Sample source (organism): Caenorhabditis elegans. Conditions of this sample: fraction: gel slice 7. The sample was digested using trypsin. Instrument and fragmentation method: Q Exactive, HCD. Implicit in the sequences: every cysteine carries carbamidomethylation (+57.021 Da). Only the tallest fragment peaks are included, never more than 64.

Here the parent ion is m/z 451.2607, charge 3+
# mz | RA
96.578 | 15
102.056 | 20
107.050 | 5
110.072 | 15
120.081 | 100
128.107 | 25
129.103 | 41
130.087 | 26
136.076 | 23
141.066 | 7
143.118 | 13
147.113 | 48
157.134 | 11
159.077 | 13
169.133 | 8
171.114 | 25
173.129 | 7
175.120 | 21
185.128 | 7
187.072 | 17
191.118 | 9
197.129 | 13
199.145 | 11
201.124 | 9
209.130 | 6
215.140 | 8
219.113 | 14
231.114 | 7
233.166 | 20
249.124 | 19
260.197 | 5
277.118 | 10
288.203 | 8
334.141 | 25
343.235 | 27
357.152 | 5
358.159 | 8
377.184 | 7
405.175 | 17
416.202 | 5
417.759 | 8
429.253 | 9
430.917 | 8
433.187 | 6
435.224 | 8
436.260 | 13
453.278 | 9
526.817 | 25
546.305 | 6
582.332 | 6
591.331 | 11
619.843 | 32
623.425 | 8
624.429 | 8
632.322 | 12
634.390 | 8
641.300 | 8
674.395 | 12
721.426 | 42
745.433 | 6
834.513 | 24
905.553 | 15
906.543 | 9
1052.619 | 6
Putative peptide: LGEFAISYKPVK
Assignment confidence: 99%
PTMs: none | Formula: C65H102N14O17 | From protein: Small ribosomal subunit protein uS19 (rps-15, Q9XVP0) | Precursor neutral mass: 1350.760 Da
Fragment matches: 147.113 [y1] | 343.235 [y3] | 634.390 [y5] | 721.426 [y6] | 834.513 [y7] | 417.759 [y7++] | 905.553 [y8] | 453.278 [y8++] | 1052.619 [y9] | 526.817 [y9++] | 591.331 [y10++] | 619.843 [y11++] | 171.114 [b2] | 129.103 [y1-H2O] | 130.087 [y1-NH3] | 582.332 [y10-H2O++] | 143.118 [a2] | 157.134 [int. AI-CO] | 159.077 [int. GE-CO] | 169.133 [int. PV-CO] | 173.129 [int. IS-CO] | 185.128 [int. AI] | 187.072 [int. GE] | 191.118 [int. FA-CO] | 197.129 [int. PV] | 201.124 [int. IS] | 219.113 [int. FA] | 249.124 [int. EF-CO] | 277.118 [int. EF] | 334.141 [int. GEF] | 405.175 [int. GEFA] | 435.224 [int. AISY] | 102.056 [immonium E] | 120.081 [immonium F] | 136.076 [immonium Y]